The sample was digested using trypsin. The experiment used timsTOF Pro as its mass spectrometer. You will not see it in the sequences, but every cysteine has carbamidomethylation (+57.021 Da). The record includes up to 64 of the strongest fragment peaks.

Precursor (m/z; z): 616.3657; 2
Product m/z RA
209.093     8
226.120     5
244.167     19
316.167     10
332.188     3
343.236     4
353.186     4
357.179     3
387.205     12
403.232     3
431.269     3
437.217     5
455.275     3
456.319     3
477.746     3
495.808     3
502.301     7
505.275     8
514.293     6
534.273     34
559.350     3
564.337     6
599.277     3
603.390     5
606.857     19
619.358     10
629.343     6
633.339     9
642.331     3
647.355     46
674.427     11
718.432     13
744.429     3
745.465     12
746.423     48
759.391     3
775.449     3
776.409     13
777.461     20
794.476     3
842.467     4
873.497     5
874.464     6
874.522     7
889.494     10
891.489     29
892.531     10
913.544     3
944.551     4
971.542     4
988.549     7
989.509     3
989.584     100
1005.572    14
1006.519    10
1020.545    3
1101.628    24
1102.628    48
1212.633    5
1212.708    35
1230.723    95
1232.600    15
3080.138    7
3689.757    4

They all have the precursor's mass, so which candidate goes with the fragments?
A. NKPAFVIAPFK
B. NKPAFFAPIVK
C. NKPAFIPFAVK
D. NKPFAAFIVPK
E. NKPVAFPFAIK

D, i.e. NKPFAAFIVPK. A count of matched b and y ions gives 4 for A, 7 for B, 4 for C, 12 for D and 3 for E.

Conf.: 99%
Interpreted peaks:
226.12,b2-NH3
244.17,y2
316.17,int PFA
343.24,y3
387.21,int PFAA
431.27,int AFIV
437.22,int FAAF
456.32,y4
534.27,int PFAAF
559.35,y10(2+)
603.39,y5
629.34,b6
647.36,int PFAAFI
674.43,y6
745.47,y7
759.39,b7-NH3
776.41,b7
889.49,b8
892.53,y8
971.54,b9-NH3
989.58,y9